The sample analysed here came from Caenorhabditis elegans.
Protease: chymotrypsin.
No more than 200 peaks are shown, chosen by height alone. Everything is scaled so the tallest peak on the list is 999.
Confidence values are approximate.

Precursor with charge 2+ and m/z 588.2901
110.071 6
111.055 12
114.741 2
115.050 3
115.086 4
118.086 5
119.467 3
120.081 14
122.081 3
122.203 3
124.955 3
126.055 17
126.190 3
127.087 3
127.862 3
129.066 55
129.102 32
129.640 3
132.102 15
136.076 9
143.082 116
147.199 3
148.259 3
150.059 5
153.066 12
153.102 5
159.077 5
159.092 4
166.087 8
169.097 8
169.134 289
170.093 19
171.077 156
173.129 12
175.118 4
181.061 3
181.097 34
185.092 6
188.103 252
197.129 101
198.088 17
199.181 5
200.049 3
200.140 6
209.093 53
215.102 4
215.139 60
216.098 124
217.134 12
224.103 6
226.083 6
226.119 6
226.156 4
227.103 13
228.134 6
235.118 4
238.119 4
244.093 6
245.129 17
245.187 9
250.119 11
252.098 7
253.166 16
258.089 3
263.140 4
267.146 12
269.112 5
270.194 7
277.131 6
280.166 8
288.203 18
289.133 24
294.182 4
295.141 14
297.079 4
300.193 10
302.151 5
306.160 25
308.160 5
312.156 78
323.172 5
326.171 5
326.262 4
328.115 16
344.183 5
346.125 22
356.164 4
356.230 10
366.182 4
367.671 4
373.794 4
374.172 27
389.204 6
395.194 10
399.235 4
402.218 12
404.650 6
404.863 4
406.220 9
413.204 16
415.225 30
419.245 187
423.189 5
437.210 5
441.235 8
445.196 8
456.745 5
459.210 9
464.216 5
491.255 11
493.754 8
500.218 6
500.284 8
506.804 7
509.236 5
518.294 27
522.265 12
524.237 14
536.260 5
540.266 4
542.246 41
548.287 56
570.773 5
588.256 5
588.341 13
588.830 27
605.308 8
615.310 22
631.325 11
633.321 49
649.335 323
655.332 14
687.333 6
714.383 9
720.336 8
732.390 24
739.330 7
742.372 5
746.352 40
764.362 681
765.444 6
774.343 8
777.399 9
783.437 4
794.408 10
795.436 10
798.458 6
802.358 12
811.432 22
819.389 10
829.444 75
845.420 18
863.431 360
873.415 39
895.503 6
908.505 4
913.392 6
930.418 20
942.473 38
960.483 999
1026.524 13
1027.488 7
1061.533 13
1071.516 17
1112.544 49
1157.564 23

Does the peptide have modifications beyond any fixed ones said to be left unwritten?
None.

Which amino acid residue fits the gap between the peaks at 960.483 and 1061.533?
A gap of 101.050 fits threonine (T), residue mass 101.048.

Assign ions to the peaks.
150.059  y1
306.160  y2
419.245  y3
548.287  y4
649.335  y5
764.362  y6
863.431  y7
960.483  y8
1061.533  y9
216.098  b2
1026.524  b9
289.133  y2-NH3
402.218  y3-NH3
631.325  y5-H2O
746.352  y6-H2O
374.172  y6-NH3^2
845.420  y7-H2O
942.473  y8-H2O
522.265  y9-H2O^2
198.088  b2-H2O
295.141  b3-H2O
395.194  b4-NH3
509.236  b5-H2O
739.330  b7-H2O
188.103  a2
169.134  PV-CO internal
197.129  PV internal
215.102  VD internal
270.194  IR internal
312.156  PVD internal
326.171  TEI-H2O internal
328.115  DTE-H2O internal
344.183  TEI internal
346.125  DTE internal
399.235  EIR internal
413.204  TPVD internal
445.196  VDTE internal
459.210  DTEI internal
500.284  TEIR internal
542.246  PVDTE internal
655.332  PVDTEI internal

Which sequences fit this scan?
NTPVDTEIRM
P(correct): 99%
Alternatives: none in contention